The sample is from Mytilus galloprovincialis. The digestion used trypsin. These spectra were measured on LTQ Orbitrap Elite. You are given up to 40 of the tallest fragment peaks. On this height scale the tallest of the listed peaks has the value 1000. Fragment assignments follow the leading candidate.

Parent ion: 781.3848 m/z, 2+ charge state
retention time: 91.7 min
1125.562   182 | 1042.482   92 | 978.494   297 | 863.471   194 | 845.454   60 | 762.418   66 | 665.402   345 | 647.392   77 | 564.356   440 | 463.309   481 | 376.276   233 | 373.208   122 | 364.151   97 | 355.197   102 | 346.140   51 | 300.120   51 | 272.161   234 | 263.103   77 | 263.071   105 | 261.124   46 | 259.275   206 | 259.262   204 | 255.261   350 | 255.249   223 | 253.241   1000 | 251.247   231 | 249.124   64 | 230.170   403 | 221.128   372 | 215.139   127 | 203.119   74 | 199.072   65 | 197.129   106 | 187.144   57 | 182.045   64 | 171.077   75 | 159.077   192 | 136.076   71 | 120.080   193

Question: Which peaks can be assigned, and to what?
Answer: y1+ +K[+229.1629] (376.276), y2+ +S (463.309), y3+ +T (564.356), y4+ +T (665.402), b2+ +SA (159.077), b3+ +L (272.161), b4+ +T (373.208), y4-H2O+ (647.392), y5-H2O+ (762.418), y6-CH4SO+ (863.471), y7-CH4SO+ (978.494), y8-CH4SO+ (1125.562), b4-H2O+ (355.197), TFD-H2O internal (346.140), TFD internal (364.151), immonium F (120.080), whole tag (230.170)

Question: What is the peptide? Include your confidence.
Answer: SALTFDM[+15.9949]DTTSK[+229.1629]
Confidence: 0.99
Could also be: none close